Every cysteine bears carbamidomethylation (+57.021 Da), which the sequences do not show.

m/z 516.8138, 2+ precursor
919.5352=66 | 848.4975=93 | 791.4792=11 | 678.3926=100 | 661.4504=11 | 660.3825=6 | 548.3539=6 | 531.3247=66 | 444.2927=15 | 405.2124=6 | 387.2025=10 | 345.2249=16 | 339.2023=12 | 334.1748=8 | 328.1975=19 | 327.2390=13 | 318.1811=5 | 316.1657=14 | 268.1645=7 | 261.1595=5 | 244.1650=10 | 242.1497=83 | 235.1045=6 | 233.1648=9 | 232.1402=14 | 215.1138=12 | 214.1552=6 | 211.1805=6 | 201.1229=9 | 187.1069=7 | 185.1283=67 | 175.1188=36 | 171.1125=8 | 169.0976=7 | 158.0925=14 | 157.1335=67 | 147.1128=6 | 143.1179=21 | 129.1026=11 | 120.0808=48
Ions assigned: 175.12 = y(1) +R, 232.14 = y(2) +G, 345.22 = y(3) +L, 444.29 = y(4) +V, 531.32 = y(5) +S, 678.39 = y(6) +F, 791.48 = y(7) +L, 848.50 = y(8) +G, 919.54 = y(9) +A, 185.13 = b(2) +IA, 242.15 = b(3) +G, 158.09 = y(1)-17, 215.11 = y(2)-17, 328.20 = y(3)-17, 660.38 = y(6)-18, 157.13 = a(2), 214.16 = a(3), 143.12 = internal GL-28, 169.10 = internal SV-18, 171.11 = internal GL, 187.11 = internal SV, 233.16 = internal LF-28, 261.16 = internal LF, 316.17 = internal FSV-18, 318.18 = internal GLF, 334.17 = internal FSV, 405.21 = internal GLFS, 120.08 = imm(F)
Candidates:
1. IAGLFSVLGR, secure
Modified residues: none | Chemical formula: C48H81N13O12 | Theoretical neutral mass: 1031.6128 Da | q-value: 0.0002 | Organism: Treponema denticola | Residues the ladder does not order: none

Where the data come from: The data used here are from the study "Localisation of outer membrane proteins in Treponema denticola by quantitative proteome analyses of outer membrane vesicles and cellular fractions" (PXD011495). organism=Treponema denticola ATCC 35405. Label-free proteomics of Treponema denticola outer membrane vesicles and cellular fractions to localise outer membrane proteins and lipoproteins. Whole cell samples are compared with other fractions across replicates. Conditions of this sample: strain: ATCC 35405. Digestion was done with trypsin. The data come from Q Exactive.